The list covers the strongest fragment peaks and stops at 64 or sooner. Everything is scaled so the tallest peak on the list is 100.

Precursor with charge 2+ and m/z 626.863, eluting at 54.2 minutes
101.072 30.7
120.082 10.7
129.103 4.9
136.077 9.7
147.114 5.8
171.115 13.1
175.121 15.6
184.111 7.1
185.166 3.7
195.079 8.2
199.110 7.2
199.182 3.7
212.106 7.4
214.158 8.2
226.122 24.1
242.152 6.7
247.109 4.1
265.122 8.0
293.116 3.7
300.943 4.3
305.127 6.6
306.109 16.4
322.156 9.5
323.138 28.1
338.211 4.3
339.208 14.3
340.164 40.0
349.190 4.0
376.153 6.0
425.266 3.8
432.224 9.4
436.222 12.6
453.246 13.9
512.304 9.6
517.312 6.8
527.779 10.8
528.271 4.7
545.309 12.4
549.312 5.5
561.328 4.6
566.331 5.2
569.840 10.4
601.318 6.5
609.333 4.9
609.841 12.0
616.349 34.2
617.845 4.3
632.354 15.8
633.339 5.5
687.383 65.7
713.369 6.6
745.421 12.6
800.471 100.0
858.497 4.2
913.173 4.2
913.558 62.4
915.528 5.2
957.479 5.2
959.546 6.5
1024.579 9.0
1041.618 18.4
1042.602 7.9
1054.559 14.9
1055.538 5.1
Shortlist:
1. NPQILAALQER - 0.99
Elemental formula: C54H93N17O17
Calculated monoisotopic mass: 1251.6935 Da
Bond coverage: 9 of 10
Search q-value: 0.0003
Observed mass: 1251.711 Da
Termini: one end was not made by the enzyme
Fragment matches: y1 175.12; y3 432.22; y4 545.31; y5 616.35; y6 687.38; y7 800.47; y8 913.56; y9 1041.62; y10 2+ 569.84; b2 212.11; b3 340.16; b4 453.25; b5 566.33; y9-NH3 1024.58; y9-H2O 2+ 512.30; y10-NH3 2+ 561.33; b2-NH3 195.08; b3-H2O 322.16; b3-NH3 323.14; b4-NH3 436.22; b5-NH3 549.31; a2 184.11; prec-H2O 2+ 617.85; QI-CO internal 214.16; PQ internal 226.12; QI internal 242.15; PQI internal 339.21; Imm-Q 101.07

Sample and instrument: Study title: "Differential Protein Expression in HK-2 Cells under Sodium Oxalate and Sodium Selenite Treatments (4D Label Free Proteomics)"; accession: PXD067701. Species of origin: Homo sapiens. Sample conditions: strain: HK-2; material: cells; treatment: sodium oxalate. Peptides were produced with trypsin as the protease. Spectra from Q Exactive, fragmentation method HCD.